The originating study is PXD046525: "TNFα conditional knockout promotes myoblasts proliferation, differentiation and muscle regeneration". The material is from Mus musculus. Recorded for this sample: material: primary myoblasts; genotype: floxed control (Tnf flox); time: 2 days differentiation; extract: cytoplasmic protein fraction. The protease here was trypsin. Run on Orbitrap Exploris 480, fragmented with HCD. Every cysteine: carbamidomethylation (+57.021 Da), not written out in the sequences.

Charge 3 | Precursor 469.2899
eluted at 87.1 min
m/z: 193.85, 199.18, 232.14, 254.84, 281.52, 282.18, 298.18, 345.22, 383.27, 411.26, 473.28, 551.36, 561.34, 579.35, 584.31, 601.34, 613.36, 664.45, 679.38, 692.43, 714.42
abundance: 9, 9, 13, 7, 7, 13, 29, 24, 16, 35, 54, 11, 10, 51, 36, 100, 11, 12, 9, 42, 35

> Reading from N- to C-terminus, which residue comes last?
Arginine [R].

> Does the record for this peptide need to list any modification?
No, none to report.

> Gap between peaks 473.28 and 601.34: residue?
The peaks are 128.06 apart, matching glutamine (Q) with residue mass 128.06.

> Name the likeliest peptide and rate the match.
PSLLPALLQQIGR [very strong, 99%]

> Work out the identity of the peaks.
232.14 [y2], 345.22 [y3], 473.28 [y4], 601.34 [y5], 714.42 [y6], 298.18 [b3], 411.26 [b4], 579.35 [b6], 692.43 [b7], 584.31 [y5-NH3], 561.34 [b6-H2O], 383.27 [a4], 282.18 [LPA internal]

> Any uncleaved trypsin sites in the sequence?
No.